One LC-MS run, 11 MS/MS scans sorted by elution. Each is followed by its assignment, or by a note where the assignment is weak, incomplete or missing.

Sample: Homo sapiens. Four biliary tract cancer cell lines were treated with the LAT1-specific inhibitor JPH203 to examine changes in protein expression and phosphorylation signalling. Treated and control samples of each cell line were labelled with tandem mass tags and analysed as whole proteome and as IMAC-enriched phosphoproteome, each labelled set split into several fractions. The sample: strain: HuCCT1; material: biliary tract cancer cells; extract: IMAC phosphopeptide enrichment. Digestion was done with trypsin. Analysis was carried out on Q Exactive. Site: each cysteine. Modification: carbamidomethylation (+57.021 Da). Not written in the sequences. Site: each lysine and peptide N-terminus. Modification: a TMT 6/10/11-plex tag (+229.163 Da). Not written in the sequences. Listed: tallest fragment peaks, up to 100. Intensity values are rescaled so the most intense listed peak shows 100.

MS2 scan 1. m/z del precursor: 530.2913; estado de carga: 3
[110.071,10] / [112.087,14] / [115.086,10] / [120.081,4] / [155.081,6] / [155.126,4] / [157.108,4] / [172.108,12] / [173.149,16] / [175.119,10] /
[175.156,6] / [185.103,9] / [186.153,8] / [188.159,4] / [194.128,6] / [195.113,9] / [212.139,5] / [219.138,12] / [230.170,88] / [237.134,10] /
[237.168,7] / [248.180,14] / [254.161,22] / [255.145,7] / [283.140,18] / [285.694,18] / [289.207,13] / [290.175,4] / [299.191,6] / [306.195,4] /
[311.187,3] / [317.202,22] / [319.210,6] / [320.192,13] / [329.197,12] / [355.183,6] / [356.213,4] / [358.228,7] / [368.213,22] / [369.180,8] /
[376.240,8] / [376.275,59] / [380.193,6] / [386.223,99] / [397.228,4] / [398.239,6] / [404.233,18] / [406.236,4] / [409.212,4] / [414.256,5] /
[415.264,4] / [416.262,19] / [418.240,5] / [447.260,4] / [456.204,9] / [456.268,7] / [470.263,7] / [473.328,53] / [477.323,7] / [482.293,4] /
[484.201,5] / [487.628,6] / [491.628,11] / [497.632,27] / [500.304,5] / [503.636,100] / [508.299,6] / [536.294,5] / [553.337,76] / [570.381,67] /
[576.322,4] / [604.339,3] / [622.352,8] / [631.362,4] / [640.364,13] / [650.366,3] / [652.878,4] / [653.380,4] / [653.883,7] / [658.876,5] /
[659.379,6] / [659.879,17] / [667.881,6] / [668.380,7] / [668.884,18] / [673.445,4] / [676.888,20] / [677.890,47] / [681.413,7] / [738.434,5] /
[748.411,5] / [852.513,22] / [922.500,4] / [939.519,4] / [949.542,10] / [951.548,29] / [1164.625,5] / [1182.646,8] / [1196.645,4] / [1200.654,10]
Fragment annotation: 376.275: y1, 473.328: y2, 237.168: y2^2+, 570.381: y3, 285.694: y3^2+, 852.513: y6, 553.337: y8^2+, 317.202: b1, 484.201: b2, 369.180: b4^2+, 681.413: y4-NH3, 738.434: y5-NH3, 386.223: b2-H3PO4, 320.192: b4-H3PO4^2+, 397.228: b6-H3PO4^2+, 289.207: a1, 456.204: a2, 497.632: parent-H3PO4^3+, 283.140: internal-PGQ, 380.193: internal-PGQP, 536.294: internal-PRPGQ, 112.087: immonium R-NH3, 230.170: tag ion
Possible sequences:
  SS[Phospho]PRPGQPPK	confident
Chemical formula: C61[13C]8H116N17[15N]2O21P
Protein match: Claudin-2 (CLDN2, P57739)
Position in protein: 207-216
Precursor neutral mass: 1587.852 Da

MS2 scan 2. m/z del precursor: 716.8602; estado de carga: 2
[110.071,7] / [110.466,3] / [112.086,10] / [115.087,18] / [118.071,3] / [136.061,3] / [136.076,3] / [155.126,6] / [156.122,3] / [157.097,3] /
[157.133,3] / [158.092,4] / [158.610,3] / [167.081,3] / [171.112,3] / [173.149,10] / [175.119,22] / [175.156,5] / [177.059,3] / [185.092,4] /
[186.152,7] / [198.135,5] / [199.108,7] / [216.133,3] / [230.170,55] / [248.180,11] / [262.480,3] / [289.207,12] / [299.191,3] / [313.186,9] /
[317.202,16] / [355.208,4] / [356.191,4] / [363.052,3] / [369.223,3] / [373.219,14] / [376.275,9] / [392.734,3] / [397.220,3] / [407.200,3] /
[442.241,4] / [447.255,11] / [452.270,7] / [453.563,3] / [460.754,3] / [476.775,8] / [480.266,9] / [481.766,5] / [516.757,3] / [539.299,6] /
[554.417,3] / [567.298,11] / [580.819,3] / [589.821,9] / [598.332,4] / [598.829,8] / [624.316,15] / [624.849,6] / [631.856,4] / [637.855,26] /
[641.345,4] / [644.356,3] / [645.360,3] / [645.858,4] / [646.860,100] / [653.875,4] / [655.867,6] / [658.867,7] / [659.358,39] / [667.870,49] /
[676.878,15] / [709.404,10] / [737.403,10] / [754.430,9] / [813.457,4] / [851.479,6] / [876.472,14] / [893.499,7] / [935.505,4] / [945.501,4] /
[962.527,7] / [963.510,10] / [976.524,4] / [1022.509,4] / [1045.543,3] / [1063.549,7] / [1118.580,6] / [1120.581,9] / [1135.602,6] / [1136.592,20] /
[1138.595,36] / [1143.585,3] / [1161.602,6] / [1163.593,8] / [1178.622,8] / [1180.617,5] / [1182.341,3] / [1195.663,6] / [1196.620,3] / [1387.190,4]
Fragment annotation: 175.119: y1, 373.219: y3, 317.202: b1, 480.266: b2, 567.298: b3, 624.316: b4, 737.403: b5, 893.499: b6, 447.255: b6^2+, 158.092: y1-NH3, 355.208: y3-H2O, 356.191: y3-NH3, 442.241: y4-H3PO4, 876.472: b6-NH3, 962.527: b7-H3PO4, 481.766: b7-H3PO4^2+, 580.819: b9-H3PO4^2+, 289.207: a1, 452.270: a2, 539.299: a3, 709.404: a5, 667.870: parent-H3PO4^2+, 112.086: immonium R-NH3, 136.076: immonium Y, 230.170: tag ion
Possible sequences:
  SYSGLRS[Phospho]PTR	confident
Chemical formula: C55[13C]4H99N17[15N]O21P
Protein match: Forkhead box protein M1 (FOXM1, Q08050)
Position in protein: 516-525
Precursor neutral mass: 1431.706 Da

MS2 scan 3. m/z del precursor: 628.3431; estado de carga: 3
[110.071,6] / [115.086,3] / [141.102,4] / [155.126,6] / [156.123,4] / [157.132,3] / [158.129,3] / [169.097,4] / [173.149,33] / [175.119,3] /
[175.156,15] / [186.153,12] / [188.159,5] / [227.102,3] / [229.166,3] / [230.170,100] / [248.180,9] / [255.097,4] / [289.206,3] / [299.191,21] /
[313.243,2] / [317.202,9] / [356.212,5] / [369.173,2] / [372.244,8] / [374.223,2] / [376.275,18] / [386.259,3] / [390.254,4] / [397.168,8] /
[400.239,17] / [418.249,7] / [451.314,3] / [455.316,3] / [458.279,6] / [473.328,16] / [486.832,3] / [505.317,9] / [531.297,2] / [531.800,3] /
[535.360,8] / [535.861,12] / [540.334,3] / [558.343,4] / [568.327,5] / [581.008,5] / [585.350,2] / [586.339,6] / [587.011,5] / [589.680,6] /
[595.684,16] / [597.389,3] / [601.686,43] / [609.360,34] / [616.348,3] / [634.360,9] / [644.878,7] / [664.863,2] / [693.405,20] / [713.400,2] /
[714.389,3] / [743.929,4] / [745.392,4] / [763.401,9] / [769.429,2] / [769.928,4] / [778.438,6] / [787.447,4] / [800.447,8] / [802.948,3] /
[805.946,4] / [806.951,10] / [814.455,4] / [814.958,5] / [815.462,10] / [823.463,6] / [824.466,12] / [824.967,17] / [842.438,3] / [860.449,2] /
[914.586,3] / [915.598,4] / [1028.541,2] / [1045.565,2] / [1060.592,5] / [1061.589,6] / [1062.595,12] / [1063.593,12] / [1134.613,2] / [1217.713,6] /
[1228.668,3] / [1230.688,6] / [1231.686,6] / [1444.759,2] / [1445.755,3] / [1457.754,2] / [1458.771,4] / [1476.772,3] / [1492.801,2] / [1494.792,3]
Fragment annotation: 376.275: y1, 505.317: y2, 634.360: y3, 763.401: y4, 1217.713: y6, 609.360: y6^2+, 644.878: y7^2+, 693.405: y8^2+, 743.929: y9^2+, 397.168: b1, 616.348: y3-H2O, 745.392: y4-H2O, 400.239: b2-H3PO4, 568.327: b4-H3PO4, 369.173: a1, 595.684: parent-H3PO4^3+, 713.400: internal-PKEE, 230.170: tag ion
Possible sequences:
  S[Phospho]TPAPKEEEK	leaning
  ST[Phospho]PAPKEEEK	doubtful
The fragments leave the site open.
Protein match: E3 ubiquitin-protein ligase UBR5 (UBR5, O95071)
Position in protein: 636-645
Precursor neutral mass: 1882.007 Da

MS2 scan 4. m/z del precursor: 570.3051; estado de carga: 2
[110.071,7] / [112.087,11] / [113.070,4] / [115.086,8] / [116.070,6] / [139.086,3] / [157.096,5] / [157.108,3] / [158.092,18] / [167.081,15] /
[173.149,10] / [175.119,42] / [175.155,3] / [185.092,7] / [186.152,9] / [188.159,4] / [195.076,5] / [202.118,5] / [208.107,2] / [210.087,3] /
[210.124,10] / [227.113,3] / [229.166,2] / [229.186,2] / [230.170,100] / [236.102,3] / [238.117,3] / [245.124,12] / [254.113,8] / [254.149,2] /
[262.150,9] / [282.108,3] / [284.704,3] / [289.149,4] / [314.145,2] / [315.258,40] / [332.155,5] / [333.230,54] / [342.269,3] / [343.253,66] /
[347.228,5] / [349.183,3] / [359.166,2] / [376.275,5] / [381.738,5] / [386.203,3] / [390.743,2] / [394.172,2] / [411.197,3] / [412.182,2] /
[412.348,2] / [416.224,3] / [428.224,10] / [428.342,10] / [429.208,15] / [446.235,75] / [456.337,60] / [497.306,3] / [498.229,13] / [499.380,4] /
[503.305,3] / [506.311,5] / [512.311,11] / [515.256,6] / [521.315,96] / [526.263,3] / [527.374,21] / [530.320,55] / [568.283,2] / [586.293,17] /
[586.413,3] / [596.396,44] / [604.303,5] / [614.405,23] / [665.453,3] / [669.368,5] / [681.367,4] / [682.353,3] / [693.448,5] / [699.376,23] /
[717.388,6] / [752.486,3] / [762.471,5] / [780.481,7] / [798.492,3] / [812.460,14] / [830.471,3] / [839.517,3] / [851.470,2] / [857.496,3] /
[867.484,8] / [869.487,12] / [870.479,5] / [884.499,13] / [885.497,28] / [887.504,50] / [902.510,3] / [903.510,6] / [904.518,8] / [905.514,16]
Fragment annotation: 175.119: y1, 262.150: y2, 349.183: y3, 446.235: y4, 343.253: b1, 456.337: b2, 527.374: b3, 157.108: y1-H2O, 158.092: y1-NH3, 245.124: y2-NH3, 332.155: y3-NH3, 428.224: y4-H2O, 429.208: y4-NH3, 515.256: y5-H3PO4, 586.293: y6-H3PO4, 699.376: y7-H3PO4, 596.396: b4-H3PO4, 693.448: b5-H3PO4, 780.481: b6-H3PO4, 315.258: a1, 428.342: a2, 499.380: a3, 521.315: parent-H3PO4^2+, 157.096: internal-PS-CO, 167.081: internal-PS-H2O, 185.092: internal-PS, 112.087: immonium R-NH3, 230.170: tag ion
Possible sequences:
  LLAS[Phospho]PSSR	confident
Chemical formula: C43[13C]4H84N12[15N]O17P
Protein match: Condensin complex subunit 2 (NCAPH, Q15003)
Position in protein: 84-91
Precursor neutral mass: 1138.596 Da

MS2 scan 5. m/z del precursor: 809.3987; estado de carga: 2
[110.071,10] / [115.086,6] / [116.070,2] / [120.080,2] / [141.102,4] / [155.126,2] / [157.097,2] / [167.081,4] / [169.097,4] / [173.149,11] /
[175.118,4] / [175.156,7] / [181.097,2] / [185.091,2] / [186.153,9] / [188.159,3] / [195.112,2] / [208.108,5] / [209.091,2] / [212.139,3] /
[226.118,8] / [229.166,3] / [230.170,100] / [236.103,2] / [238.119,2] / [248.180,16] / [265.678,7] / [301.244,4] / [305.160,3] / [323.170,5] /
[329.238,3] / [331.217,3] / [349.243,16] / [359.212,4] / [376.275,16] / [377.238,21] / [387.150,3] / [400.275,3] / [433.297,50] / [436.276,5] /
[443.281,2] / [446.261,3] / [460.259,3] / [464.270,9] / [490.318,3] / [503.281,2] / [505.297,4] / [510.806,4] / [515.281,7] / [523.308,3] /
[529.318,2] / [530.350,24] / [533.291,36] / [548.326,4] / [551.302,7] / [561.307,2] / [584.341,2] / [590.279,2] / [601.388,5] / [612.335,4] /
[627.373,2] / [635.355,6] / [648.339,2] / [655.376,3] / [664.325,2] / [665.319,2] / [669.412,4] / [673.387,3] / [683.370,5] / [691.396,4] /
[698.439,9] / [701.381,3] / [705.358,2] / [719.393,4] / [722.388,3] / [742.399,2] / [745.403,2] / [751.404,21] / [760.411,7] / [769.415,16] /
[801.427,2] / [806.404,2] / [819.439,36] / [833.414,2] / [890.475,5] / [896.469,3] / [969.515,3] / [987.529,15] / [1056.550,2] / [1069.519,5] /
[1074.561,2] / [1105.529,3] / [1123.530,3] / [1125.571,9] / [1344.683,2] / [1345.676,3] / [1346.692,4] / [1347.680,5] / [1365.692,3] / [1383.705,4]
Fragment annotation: 376.275: y1, 433.297: y2, 548.326: y3, 635.355: y4, 722.388: y5, 819.439: y6, 890.475: y7, 987.529: y8, 377.238: b1, 464.270: b2, 705.358: y5-NH3, 801.427: y6-H2O, 969.515: y8-H2O, 1056.550: y9-H3PO4, 446.261: b2-H2O, 533.291: b3-H3PO4, 701.381: b5-H3PO4, 349.243: a1, 436.276: a2, 760.411: parent-H3PO4^2+, 387.150: internal-PSSD, 120.080: immonium F, 230.170: tag ion
Possible sequences:
  FSS[Phospho]PAPSSDGK	confident
Chemical formula: C62[13C]8H111N14[15N]2O25P
Protein match: PHD finger protein 12 (PHF12, Q96QT6)
Position in protein: 689-699
Precursor neutral mass: 1616.783 Da

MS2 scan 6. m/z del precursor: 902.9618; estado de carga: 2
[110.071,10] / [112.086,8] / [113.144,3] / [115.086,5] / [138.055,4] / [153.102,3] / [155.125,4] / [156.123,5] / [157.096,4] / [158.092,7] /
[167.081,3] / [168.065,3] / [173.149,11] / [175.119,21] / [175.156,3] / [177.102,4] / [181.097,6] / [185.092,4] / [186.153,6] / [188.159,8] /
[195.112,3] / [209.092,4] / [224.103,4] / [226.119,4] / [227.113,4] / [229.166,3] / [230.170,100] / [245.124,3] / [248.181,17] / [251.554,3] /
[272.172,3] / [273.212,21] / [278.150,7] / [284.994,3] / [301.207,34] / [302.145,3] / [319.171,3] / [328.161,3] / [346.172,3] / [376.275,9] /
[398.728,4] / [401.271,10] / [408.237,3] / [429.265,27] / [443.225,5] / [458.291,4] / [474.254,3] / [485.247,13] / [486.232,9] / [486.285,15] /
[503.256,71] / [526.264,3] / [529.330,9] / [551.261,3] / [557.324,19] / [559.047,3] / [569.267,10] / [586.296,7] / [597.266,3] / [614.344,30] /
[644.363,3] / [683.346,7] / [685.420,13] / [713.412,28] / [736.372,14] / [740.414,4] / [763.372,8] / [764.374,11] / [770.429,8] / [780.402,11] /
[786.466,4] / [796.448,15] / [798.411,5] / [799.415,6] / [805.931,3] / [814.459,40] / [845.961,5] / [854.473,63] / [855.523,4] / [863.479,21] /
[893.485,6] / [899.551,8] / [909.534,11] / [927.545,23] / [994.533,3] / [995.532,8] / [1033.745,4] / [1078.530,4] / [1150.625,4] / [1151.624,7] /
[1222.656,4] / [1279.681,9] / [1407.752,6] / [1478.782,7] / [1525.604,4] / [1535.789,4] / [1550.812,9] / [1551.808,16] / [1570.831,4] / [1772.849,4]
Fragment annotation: 175.119: y1, 319.171: y3, 503.256: y5, 301.207: b1, 429.265: b2, 486.285: b3, 557.324: b4, 614.344: b5, 713.412: b6, 814.459: b7, 927.545: b8, 158.092: y1-NH3, 245.124: y2-NH3, 302.145: y3-NH3, 485.247: y5-H2O, 486.232: y5-NH3, 586.296: y6-H3PO4, 683.346: y7-H3PO4, 780.402: y8-H3PO4, 893.485: y9-H3PO4, 994.533: y10-H3PO4, 1150.625: y12-H3PO4, 796.448: b7-H2O, 909.534: b8-H2O, 273.212: a1, 401.271: a2, 458.291: a3, 529.330: a4, 685.420: a6, 786.466: a7, 899.551: a8, 157.096: internal-GV, 167.081: internal-PS-H2O, 185.092: internal-PS, 195.112: internal-PP, 112.086: immonium R-NH3, 230.170: tag ion
Possible sequences:
  AQGAGVTLPPT[Phospho]PSGSR	confident
Chemical formula: C71[13C]4H127N21[15N]O27P
Protein match: Pyridoxal-dependent decarboxylase domain-containing protein 1 (PDXDC1, Q6P996)
Position in protein: 681-696
Precursor neutral mass: 1803.909 Da

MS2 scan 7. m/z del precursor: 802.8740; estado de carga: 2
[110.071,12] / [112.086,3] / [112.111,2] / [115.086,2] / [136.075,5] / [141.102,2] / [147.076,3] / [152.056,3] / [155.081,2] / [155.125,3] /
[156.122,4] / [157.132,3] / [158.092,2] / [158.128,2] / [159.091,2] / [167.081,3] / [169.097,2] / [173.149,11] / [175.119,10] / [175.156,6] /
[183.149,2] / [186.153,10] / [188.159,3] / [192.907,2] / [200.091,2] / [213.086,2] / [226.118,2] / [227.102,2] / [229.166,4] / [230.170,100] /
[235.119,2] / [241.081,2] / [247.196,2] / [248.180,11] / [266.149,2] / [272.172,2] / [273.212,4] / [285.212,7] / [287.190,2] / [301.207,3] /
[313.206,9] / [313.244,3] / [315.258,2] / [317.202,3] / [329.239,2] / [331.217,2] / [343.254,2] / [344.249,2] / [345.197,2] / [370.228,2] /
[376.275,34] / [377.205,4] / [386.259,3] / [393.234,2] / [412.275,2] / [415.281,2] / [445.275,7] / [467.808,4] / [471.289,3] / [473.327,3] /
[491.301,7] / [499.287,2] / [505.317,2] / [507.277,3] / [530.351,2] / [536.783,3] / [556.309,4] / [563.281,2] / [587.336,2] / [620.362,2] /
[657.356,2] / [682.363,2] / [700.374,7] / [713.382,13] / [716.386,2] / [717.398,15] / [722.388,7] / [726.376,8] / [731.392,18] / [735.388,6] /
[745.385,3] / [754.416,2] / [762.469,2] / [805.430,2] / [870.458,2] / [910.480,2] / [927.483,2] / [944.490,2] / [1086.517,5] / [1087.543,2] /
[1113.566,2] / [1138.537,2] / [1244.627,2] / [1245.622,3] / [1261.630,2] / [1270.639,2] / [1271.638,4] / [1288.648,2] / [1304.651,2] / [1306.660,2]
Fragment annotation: 376.275: y1, 491.301: y2, 717.398: y4, 377.205: b1, 563.281: b2, 700.374: y4-NH3, 944.490: y7-H3PO4, 499.287: b2-CH4SO, 556.309: b3-CH4SO, 657.356: b4-CH4SO, 159.091: immonium W, 230.170: tag ion
Possible sequences:
  M[Oxidation]WGTS[Phospho]PEDK	leaning
  M[Oxidation]WGT[Phospho]SPEDK	doubtful
The fragments leave the site open.
Protein match: mRNA (2'-O-methyladenosine-N(6)-)-methyltransferase (PCIF1, Q9H4Z3)
Position in protein: 155-163
Precursor neutral mass: 1603.733 Da

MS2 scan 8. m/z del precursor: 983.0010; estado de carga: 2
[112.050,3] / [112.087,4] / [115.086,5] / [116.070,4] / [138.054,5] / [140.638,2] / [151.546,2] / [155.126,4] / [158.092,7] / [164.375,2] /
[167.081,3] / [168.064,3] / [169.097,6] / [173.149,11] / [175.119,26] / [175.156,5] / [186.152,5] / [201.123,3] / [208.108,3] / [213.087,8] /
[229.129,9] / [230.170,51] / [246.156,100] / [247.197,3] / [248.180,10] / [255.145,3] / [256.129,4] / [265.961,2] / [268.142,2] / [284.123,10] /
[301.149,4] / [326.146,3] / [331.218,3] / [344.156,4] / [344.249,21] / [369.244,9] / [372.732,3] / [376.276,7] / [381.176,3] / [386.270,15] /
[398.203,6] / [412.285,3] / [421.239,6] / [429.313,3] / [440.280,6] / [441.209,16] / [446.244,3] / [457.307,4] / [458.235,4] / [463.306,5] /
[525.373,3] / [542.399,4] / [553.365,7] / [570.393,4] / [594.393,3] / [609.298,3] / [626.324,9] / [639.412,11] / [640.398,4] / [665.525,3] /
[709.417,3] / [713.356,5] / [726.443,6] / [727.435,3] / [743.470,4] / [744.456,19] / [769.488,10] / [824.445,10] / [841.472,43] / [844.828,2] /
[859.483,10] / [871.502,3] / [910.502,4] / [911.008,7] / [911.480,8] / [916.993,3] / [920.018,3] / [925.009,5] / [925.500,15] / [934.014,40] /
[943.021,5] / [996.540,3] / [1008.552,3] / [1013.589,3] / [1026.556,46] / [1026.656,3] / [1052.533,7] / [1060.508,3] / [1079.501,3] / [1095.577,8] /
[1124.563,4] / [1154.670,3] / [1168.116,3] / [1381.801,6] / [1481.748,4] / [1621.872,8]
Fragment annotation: 175.119: y1, 246.156: y2, 458.235: y4, 626.324: y6, 713.356: y7, 1026.556: y10, 386.270: b1, 457.307: b2, 570.393: b3, 158.092: y1-NH3, 229.129: y2-NH3, 344.156: y3-NH3, 441.209: y4-NH3, 609.298: y6-NH3, 1008.552: y10-H2O, 1124.563: y11-NH3, 1481.748: y15-H3PO4, 440.280: b2-NH3, 553.365: b3-NH3, 639.412: b4-H2O, 640.398: b4-NH3, 726.443: b5-H3PO4, 841.472: b6-H3PO4, 1154.670: b9-H3PO4, 1621.872: b14-H3PO4, 429.313: a2, 542.399: a3, 934.014: parent-H3PO4^2+, 169.097: internal-PA, 201.123: internal-LS, 213.087: internal-PD, 256.129: internal-SPA, 284.123: internal-APD, 381.176: internal-PAPD, 112.087: immonium R-NH3, 230.170: tag ion
Possible sequences:
  RALSS[Phospho]DSILSPAPDAR	leaning
  RALS[Phospho]SDSILSPAPDAR	doubtful
The fragments leave the site open.
Protein match: Mitotic interactor and substrate of PLK1 (MISP, Q8IVT2)
Position in protein: 391-406
Precursor neutral mass: 1963.987 Da

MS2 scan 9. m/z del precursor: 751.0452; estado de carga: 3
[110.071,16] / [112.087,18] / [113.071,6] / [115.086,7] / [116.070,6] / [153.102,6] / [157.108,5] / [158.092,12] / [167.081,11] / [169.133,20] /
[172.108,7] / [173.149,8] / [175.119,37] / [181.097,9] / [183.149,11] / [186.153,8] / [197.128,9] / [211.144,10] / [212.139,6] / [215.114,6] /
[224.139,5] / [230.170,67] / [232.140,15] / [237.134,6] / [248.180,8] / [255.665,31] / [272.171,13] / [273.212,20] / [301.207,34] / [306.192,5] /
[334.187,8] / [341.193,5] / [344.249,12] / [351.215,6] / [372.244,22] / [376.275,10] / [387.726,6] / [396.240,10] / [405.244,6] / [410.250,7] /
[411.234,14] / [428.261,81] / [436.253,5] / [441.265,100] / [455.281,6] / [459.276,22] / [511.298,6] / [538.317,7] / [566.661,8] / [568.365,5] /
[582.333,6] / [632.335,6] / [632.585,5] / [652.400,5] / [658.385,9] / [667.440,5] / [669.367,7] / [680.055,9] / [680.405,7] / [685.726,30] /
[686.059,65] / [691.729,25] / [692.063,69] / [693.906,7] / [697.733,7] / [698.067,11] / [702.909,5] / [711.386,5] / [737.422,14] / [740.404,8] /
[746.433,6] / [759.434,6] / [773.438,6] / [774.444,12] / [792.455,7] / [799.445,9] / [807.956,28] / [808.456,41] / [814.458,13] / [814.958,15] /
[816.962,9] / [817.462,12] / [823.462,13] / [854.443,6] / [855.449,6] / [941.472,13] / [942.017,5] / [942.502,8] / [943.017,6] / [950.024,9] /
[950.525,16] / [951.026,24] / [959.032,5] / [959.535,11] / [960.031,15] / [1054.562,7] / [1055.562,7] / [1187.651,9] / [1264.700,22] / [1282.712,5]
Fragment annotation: 175.119: y1, 232.140: y2, 428.261: y4, 301.207: b1, 372.244: b2, 157.108: y1-H2O, 158.092: y1-NH3, 215.114: y2-NH3, 410.250: y4-H2O, 411.234: y4-NH3, 511.298: y5-H3PO4, 582.333: y6-H3PO4, 669.367: y7-H3PO4, 740.404: y8-H3PO4, 854.443: y9-H3PO4, 941.472: y10-H3PO4, 1054.562: y11-H3PO4, 1264.700: y13-H3PO4, 759.434: y15-H3PO4^2+, 807.956: y16-H3PO4^2+, 441.265: b3-H3PO4, 538.317: b4-H3PO4, 396.240: b6-H3PO4^2+, 658.385: b11-H3PO4^2+, 693.906: b12-H3PO4^2+, 737.422: b13-H3PO4^2+, 273.212: a1, 344.249: a2, 351.215: internal-PPR, 112.087: immonium R-NH3, 230.170: tag ion, 808.456: y16-H3PO4^2+ isotope, 855.449: y9-H3PO4 isotope, 1055.562: y11-H3PO4 isotope
Possible sequences:
  AAS[Phospho]PPRPLLSNASAT[Phospho]PVGR	confident
Chemical formula: C88[13C]4H158N27[15N]O33P2
Protein match: Anillin (ANLN, Q9NQW6)
Position in protein: 180-198
Precursor neutral mass: 2250.114 Da

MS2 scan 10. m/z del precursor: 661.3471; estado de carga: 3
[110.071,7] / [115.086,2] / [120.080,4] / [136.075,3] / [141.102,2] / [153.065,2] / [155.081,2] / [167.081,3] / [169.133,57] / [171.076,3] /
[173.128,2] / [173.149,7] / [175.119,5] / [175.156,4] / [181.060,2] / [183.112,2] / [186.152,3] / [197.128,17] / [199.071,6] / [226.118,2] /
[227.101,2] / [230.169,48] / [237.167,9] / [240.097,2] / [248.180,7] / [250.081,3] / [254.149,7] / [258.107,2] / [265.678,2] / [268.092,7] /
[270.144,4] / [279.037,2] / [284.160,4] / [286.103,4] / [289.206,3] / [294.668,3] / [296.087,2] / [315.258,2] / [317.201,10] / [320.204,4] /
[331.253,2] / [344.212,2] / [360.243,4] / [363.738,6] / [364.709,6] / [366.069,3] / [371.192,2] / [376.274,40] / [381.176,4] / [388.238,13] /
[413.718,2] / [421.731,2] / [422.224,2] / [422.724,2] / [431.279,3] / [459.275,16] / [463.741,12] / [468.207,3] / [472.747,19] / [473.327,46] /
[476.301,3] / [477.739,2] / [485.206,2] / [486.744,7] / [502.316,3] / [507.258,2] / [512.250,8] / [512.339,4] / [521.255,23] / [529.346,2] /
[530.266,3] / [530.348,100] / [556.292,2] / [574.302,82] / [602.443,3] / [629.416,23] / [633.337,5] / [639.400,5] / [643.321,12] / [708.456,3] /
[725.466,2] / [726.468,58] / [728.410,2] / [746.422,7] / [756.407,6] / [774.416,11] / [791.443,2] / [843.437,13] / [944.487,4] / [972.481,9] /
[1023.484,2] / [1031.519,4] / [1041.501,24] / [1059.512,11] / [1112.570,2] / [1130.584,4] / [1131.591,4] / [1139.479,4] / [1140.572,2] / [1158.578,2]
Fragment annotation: 376.274: y1, 473.327: y2, 237.167: y2^2+, 530.348: y3, 265.678: y3^2+, 629.416: y4, 726.468: y5, 363.738: y5^2+, 317.201: b1, 388.238: b2, 459.275: b3, 574.302: b4, 774.416: b6, 512.339: y3-H2O, 556.292: b4-H2O, 643.321: b5-H2O, 756.407: b6-H2O, 843.437: b7-H3PO4, 972.481: b8-H3PO4, 1059.512: b9-H3PO4, 1139.479: b9-H2O, 1158.578: b10-H3PO4, 289.206: a1, 360.243: a2, 431.279: a3, 746.422: a6, 155.081: internal-GP, 169.133: internal-VP-CO, 197.128: internal-VP, 254.149: internal-PVG, 258.107: internal-AAD, 284.160: internal-SVP, 230.169: tag ion
Possible sequences:
  SAADSIS[Phospho]ESVPVGPK	fairly confident
  SAADS[Phospho]ISESVPVGPK	doubtful
The fragments leave the site open.
Chemical formula: C77[13C]8H143N18[15N]2O31P
Protein match: Ubiquitin carboxyl-terminal hydrolase 5 (USP5, P45974)
Position in protein: 779-793
Precursor neutral mass: 1981.019 Da

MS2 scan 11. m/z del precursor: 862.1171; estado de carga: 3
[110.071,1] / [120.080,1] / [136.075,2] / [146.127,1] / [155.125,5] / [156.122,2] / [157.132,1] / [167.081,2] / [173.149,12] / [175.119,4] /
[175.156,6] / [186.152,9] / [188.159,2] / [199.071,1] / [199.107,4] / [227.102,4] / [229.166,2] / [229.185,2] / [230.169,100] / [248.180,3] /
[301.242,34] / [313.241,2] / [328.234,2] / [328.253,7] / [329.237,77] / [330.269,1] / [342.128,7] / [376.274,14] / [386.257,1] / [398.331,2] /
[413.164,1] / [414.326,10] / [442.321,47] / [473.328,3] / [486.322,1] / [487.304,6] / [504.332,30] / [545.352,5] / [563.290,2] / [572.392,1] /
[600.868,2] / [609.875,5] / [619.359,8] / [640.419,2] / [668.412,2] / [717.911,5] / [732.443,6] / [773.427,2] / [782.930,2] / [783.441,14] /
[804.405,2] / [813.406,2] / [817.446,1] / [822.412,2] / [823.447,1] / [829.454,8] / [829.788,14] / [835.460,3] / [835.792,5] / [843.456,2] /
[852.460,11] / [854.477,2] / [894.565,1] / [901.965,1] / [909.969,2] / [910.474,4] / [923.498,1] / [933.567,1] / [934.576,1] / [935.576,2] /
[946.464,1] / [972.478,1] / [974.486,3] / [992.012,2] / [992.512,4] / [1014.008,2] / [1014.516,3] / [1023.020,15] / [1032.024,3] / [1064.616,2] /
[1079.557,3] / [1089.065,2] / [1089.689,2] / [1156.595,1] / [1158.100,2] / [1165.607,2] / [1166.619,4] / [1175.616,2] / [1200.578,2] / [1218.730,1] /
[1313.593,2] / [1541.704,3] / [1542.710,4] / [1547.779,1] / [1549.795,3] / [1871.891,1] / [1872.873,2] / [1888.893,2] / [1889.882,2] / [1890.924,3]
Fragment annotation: 376.274: y1, 504.332: y2, 619.359: y3, 732.443: y4, 1089.689: y5, 545.352: y5^2+, 1218.730: y6, 609.875: y6^2+, 717.911: y8^2+, 329.237: b1, 442.321: b2, 668.412: b4, 783.441: b5, 854.477: b6, 486.322: y2-H2O, 487.304: y2-NH3, 600.868: y6-H2O^2+, 773.427: y9-H2O^2+, 852.460: y11-H3PO4^2+, 909.969: y12-H3PO4^2+, 1023.020: y14-H3PO4^2+, 1079.557: y15-H3PO4^2+, 923.498: b7-H3PO4, 974.486: b13-H2O^2+, 992.012: b14-H3PO4^2+, 301.242: a1, 414.326: a2, 640.419: a4, 829.454: parent-H3PO4^3+, 199.107: internal-PE-CO, 227.102: internal-PE, 342.128: internal-PED, 413.164: internal-PEDA, 230.169: tag ion, 829.788: parent-H3PO4^3+ isotope, 910.474: y12-H3PO4^2+ isotope, 992.512: b14-H3PO4^2+ isotope
Possible sequences:
  VIPEDAS[Phospho]ESEEKLDQK	tentative
  VIPEDASES[Phospho]EEKLDQK	tentative
The fragments leave the site open.
Protein match: Activity-dependent neuroprotector homeobox protein (ADNP, Q9H2P0)
Position in protein: 915-930
Precursor neutral mass: 2583.329 Da